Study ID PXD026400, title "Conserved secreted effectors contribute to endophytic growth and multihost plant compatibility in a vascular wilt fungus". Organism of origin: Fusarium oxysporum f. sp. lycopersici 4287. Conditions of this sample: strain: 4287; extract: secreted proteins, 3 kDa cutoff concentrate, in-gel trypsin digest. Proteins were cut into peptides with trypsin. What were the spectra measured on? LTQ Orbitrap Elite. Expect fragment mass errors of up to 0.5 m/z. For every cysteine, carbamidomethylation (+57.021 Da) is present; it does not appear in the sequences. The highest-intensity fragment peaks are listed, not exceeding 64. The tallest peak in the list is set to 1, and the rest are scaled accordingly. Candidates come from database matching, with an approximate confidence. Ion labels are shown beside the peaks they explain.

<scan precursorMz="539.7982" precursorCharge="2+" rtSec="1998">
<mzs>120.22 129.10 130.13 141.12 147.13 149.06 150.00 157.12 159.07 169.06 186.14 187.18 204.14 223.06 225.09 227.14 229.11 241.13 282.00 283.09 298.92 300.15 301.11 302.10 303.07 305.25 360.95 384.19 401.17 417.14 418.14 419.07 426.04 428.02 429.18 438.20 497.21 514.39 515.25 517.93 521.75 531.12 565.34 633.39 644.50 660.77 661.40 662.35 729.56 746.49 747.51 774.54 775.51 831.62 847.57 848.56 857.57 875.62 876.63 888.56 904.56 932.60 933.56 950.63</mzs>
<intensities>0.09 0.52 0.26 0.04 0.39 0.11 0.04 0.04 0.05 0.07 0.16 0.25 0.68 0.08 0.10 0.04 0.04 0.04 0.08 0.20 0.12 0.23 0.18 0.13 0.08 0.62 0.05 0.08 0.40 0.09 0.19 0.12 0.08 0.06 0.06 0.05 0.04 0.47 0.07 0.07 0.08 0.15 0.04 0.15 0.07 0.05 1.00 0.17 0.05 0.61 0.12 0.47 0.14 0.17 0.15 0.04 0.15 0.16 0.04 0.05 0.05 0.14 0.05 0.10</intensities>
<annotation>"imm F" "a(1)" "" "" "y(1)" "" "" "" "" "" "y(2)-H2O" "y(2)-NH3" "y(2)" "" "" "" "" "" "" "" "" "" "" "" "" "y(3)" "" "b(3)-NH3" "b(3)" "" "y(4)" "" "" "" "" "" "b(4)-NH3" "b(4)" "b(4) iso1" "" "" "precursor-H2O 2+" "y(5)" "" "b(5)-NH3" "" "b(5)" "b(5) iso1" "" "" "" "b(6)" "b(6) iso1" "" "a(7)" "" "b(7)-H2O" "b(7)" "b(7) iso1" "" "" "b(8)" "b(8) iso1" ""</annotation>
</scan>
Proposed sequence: REDIFITGK, probability 0.99
Modified residues: none; Bond coverage: 6 of 8; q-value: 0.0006; Source protein: Alcohol dehydrogenase (NADP+) (FOXG_11406, A0A0J9VK05); Taxon: Fusarium oxysporum